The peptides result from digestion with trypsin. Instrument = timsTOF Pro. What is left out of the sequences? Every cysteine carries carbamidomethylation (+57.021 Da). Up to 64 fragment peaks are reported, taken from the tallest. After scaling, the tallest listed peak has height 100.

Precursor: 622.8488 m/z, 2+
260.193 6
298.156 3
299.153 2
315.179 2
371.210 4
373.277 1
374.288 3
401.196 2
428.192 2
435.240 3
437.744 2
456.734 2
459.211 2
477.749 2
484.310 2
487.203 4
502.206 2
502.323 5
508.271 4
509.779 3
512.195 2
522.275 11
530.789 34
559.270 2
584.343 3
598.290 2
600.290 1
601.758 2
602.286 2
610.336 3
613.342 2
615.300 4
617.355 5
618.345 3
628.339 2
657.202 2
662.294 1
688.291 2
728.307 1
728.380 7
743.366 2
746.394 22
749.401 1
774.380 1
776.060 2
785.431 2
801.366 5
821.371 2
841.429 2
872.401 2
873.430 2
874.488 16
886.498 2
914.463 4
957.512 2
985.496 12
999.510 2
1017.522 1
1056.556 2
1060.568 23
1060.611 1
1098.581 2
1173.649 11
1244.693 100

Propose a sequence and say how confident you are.
AIWKEDELLK - 0.99

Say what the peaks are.
precursor = 1244.693 | y8++ = 530.789 | y8 = 1060.568 | y6 = 746.394 | y7 = 874.488 | b8 = 985.496 | y9 = 1173.649 | y8-NH3++ = 522.275 | y6-H2O = 728.380 | y2 = 260.193 | y5 = 617.355 | y4 = 502.323 | b3 = 371.210 | internal EDEL = 487.203 | b5-H2O = 610.336 | y7++ = 437.744 | b7-NH3++ = 428.192 | internal WK = 315.179 | b5 = 628.339 | y4-H2O = 484.310 | b7 = 872.401 | b6 = 743.366 | b9 = 1098.581 | y3 = 373.277

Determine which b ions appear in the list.
b3, b5, b6, b7, b8 and b9.

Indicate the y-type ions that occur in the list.
y2, y3, y4, y5, y6, y7, y8 and y9.

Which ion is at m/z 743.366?
That's b6 at m/z 743.366, in other words the first 6 residues (AIWKED), charge 1+.